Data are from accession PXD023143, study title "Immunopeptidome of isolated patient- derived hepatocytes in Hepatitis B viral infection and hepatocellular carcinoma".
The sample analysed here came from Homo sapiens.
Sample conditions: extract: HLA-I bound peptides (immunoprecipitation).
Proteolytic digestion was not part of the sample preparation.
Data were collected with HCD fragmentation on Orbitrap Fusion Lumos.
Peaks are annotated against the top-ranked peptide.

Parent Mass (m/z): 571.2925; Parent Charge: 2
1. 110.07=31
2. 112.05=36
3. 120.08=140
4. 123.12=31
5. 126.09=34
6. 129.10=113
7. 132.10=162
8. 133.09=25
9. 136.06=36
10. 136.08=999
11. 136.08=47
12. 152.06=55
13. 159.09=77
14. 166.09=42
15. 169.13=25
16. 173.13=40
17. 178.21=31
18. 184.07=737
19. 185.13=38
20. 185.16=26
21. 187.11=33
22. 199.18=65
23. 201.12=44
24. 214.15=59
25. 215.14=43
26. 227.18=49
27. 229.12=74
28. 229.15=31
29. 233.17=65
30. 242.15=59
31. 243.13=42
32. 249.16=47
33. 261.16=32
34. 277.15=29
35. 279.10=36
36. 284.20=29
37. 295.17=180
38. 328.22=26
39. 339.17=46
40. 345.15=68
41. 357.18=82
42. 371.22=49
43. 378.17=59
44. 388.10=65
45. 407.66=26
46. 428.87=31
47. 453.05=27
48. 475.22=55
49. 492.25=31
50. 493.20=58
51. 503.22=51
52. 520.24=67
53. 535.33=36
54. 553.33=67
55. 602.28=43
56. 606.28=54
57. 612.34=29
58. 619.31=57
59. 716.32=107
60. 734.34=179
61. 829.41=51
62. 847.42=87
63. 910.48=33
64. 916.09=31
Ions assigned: 132.10 [y1 +L] | 295.17 [y2 +Y] | 242.15 [b2 +QL] | 357.18 [b3 +D] | 520.24 [b4 +Y] | 619.31 [b5 +V] | 734.34 [b6 +D] | 847.42 [b7 +L] | 277.15 [y2-H2O] | 339.17 [b3-H2O] | 503.22 [b4-NH3] | 602.28 [b5-NH3] | 716.32 [b6-H2O] | 829.41 [b7-H2O] | 214.15 [a2] | 201.12 [internal LD-CO] | 229.12 [internal LD] | 279.10 [internal DY] | 378.17 [internal DYV] | 493.20 [internal DYVD] | 136.08 [imm(Y)]
Rank 1: QLDYVDLYL [possible, 50%] or QLDYVDLYI [possible, 50%]